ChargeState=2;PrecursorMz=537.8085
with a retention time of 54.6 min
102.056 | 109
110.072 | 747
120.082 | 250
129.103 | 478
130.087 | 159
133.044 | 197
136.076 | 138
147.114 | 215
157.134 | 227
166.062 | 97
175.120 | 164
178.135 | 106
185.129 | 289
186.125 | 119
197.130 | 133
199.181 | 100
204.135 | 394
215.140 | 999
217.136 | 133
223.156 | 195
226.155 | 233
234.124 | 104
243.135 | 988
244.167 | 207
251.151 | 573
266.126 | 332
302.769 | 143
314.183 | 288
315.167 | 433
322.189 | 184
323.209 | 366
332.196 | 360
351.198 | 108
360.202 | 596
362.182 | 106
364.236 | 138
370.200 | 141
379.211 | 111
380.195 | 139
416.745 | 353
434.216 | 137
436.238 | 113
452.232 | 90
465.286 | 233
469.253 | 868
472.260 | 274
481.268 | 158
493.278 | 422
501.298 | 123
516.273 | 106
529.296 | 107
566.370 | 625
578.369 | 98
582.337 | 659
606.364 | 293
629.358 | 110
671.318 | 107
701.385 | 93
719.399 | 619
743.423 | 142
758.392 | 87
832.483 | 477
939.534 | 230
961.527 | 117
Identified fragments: [(102.056, "Imm-E"), (110.072, "Imm-H"), (129.103, "y1-H2O"), (130.087, "y1-NH3"), (147.114, "y1"), (186.125, "y2-H2O"), (204.135, "y2"), (215.140, "a2"), (223.156, "internal LH-CO"), (243.135, "b2"), (251.151, "internal LH"), (266.126, "internal HQ"), (314.183, "y3-H2O"), (315.167, "y3-NH3"), (332.196, "y3"), (360.202, "y6++"), (362.182, "internal ELH-H2O"), (364.236, "internal LHI"), (379.211, "internal IHQ"), (380.195, "internal ELH"), (416.745, "y7++"), (452.232, "y4-NH3"), (465.286, "a4"), (469.253, "y4"), (472.260, "y8-H2O++"), (481.268, "y8++"), (493.278, "b4"), (501.298, "internal LHIH"), (516.273, "internal HIHQ"), (529.296, "p-NH3++"), (578.369, "a5"), (582.337, "y5"), (606.364, "b5"), (719.399, "y6"), (743.423, "b6"), (832.483, "y7"), (961.527, "y8")]
Call: LELHIHQGK, probability 0.99
Mods: none
Matched intensity: 72%
Cleavages seen: 8 of 8
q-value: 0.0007

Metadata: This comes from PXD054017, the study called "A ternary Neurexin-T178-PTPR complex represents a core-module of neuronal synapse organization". Organisms in this study: Mus musculus and Rattus norvegicus. The protease here was trypsin. Method used for fragmentation: HCD.